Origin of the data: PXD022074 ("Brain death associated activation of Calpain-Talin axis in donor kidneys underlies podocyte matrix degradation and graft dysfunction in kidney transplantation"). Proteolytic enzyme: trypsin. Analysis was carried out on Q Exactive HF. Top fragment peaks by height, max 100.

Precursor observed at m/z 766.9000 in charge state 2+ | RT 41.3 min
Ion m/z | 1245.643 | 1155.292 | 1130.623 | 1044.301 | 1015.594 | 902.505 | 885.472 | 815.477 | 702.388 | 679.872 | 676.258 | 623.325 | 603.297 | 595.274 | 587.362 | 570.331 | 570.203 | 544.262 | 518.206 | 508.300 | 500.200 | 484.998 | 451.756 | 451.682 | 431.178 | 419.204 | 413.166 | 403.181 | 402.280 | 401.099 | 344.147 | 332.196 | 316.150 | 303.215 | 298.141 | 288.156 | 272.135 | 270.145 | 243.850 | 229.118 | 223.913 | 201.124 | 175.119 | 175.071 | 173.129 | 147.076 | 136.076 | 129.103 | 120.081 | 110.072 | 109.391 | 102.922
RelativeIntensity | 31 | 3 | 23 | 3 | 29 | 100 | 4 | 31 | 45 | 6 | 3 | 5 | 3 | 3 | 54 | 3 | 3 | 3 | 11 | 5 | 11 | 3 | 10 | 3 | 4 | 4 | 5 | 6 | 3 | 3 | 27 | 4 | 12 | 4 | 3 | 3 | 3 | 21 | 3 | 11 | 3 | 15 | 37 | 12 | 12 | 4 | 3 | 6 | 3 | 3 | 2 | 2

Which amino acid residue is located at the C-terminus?
R = arginine.

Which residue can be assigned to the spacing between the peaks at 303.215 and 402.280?
Difference 99.065, in line with valine (V) (residue mass 99.068).

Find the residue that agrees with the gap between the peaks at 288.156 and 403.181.
A gap of 115.025 fits aspartate (D), residue mass 115.027.

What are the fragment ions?
175.119 = y1 +R, 303.215 = y2 +K, 402.280 = y3 +V, 587.362 = y5 +GQ, 702.388 = y6 +D, 815.477 = y7 +I, 902.505 = y8 +S, 451.756 = y8++, 1015.594 = y9 +L, 508.300 = y9++, 1130.623 = y10 +D, 1245.643 = y11 +D, 623.325 = y11++, 679.872 = y12++ +L, 175.071 = b2 +SS, 288.156 = b3 +L, 403.181 = b4 +D, 518.206 = b5 +D, 570.331 = y5-NH3, 885.472 = y8-NH3, 270.145 = b3-H2O, 500.200 = b5-H2O, 147.076 = a2, 173.129 = internal SL-CO, 201.124 = internal SL, 229.118 = internal LD, 298.141 = internal SLD-H2O, 316.150 = internal SLD, 344.147 = internal LDD, 431.178 = internal SLDD

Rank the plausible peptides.
SSLDDLSIDGQVKR (0.99)

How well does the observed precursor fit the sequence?
The theoretical value, m/z 766.8994, yields a relative error of +0.8 ppm.

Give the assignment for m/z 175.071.
The ion b2 accounts for m/z 175.071: the first 2 residues (SS), charge 1+.

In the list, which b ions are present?
b2, b3, b4 and b5.